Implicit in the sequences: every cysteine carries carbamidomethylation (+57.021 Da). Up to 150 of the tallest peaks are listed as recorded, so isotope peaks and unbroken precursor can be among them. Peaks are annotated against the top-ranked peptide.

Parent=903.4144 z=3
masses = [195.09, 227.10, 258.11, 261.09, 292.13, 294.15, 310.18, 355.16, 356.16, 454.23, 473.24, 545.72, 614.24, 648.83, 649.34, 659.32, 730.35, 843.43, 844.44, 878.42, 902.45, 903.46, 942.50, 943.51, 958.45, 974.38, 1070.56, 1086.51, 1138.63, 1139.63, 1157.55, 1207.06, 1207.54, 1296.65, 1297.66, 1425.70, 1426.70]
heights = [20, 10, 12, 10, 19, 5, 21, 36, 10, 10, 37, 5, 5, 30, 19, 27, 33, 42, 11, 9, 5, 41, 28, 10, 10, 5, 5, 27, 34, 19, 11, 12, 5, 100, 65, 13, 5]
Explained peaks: 310.18 y2 +YK | 473.24 y3 +Y | 659.32 y4 +W | 730.35 y5 +A | 843.43 y6 +I | 942.50 y7 +V | 1070.56 y8 +Q | 1296.65 y10 +PE | 648.83 y10^2 | 1425.70 y11 +E | 261.09 b2 +EM | 614.24 b5-H2O | 974.38 b9-H2O | 227.10 EP internal | 258.11 QE internal | 292.13 YQ internal | 355.16 QEP internal | 356.16 QEP internal isotope | 844.44 y6 isotope | 943.51 y7 isotope | 1297.66 y10 isotope | 1426.70 y11 isotope
Likeliest peptide: EMIEEMASAYQEPEQVIAWYYK
Chance of being right: 0.90
Precursor mass error: +1.0 ppm
From protein: Trigger factor (tig, Q88KJ1)
Neutral mass: 2707.221 Da
Residues the ladder does not order: E1-M2, I3-Q11, P13-E14, Y21-K22

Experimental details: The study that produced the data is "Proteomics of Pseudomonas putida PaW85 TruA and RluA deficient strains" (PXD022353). The material is from Pseudomonas putida KT2440. Sample conditions: strain: PaW85 (KT2440 isogenic); material: whole cells; genotype: wild type; medium: M9 glucose + casamino acids; time: mid-log phase. Protease used: trypsin. The mass spectrometer used for acquisition was LTQ Orbitrap XL.